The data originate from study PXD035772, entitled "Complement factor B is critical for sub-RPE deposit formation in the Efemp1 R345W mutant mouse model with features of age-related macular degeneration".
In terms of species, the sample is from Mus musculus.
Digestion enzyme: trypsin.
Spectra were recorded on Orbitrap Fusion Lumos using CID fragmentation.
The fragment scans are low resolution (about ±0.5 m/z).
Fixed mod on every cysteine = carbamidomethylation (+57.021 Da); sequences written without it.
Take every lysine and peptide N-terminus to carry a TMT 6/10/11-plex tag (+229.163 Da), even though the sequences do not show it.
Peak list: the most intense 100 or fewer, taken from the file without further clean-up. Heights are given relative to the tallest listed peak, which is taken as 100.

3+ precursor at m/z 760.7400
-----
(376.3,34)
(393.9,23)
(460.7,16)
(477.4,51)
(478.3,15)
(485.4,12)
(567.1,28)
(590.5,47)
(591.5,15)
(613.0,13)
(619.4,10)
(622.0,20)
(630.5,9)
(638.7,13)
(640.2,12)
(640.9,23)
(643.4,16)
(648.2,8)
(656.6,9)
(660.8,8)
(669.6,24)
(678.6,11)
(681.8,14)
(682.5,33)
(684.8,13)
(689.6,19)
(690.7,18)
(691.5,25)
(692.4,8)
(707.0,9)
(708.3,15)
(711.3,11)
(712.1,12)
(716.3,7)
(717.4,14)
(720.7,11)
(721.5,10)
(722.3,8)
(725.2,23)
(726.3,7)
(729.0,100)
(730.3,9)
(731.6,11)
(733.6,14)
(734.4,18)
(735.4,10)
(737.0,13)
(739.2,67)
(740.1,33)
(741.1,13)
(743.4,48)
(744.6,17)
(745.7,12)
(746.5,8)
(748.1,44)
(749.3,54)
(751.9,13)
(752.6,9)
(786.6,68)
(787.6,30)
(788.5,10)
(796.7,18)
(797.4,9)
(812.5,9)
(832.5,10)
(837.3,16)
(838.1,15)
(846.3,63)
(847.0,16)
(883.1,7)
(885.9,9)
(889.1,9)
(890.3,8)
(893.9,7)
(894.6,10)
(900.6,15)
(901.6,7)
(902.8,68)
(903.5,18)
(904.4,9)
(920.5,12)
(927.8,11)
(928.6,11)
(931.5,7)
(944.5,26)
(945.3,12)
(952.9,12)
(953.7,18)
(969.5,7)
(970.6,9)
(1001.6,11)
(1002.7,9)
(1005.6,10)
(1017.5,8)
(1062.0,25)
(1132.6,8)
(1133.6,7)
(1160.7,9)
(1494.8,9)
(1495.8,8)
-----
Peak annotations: [(902.8, "b13²⁺"), (786.6, "y5"), (846.3, "b12²⁺"), (477.4, "y2"), (590.5, "y3"), (748.1, "b10²⁺"), (376.3, "y1"), (787.6, "y5 isotope"), (567.1, "b7²⁺"), (393.9, "y5²⁺"), (689.6, "y4"), (796.7, "b11²⁺"), (643.4, "b3"), (900.6, "y6"), (591.5, "y3 isotope"), (478.3, "y2 isotope"), (485.4, "b6²⁺"), (952.9, "b14²⁺"), (1001.6, "y7"), (656.6, "y9²⁺"), (1494.8, "b10"), (1132.6, "b7"), (1495.8, "b10 isotope"), (901.6, "y6 isotope"), (1133.6, "b7 isotope"), (969.5, "b6")]
Suggested sequence: HFEPNDYFTNPVLTK (confidence 99%)
Modifications: only the fixed ones
Monoisotopic mass: 2279.1992 Da
Precursor error: -0.5 ppm
Bond coverage: 10 of 14
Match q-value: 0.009
Termini: one end was not made by the enzyme
Order not fixed by the main ion series: H1-E3, P4-D6